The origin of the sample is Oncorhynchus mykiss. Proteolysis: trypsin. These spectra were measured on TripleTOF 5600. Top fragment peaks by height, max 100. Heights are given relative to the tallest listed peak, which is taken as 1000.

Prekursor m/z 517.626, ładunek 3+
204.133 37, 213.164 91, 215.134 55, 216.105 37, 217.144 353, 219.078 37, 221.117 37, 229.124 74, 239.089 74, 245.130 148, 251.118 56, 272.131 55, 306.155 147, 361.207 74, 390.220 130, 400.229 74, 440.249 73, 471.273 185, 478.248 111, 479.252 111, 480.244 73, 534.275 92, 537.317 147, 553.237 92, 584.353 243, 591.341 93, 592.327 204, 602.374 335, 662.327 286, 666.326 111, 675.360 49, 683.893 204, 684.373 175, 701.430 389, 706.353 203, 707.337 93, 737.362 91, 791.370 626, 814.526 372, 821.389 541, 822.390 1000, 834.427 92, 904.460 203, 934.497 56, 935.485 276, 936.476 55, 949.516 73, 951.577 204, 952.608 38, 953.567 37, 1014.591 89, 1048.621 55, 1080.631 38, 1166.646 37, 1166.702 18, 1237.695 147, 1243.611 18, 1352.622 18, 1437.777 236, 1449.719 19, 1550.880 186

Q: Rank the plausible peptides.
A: LAEASQHLVVLTGGR (prob. 99%)

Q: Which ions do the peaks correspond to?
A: 272.13 (y3-NH3+) | 584.35 (y6-H2O+) | 675.36 (y13-NH3++) | 701.43 (y7+) | 737.36 (b7+) | 814.53 (y8+) | 949.52 (b9+) | 951.58 (y9+) | 1166.65 (y11+) | 1237.70 (y12+) | 1437.78 (y14+)

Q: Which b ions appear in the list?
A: b7 and b9.

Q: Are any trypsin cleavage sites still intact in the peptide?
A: None were missed.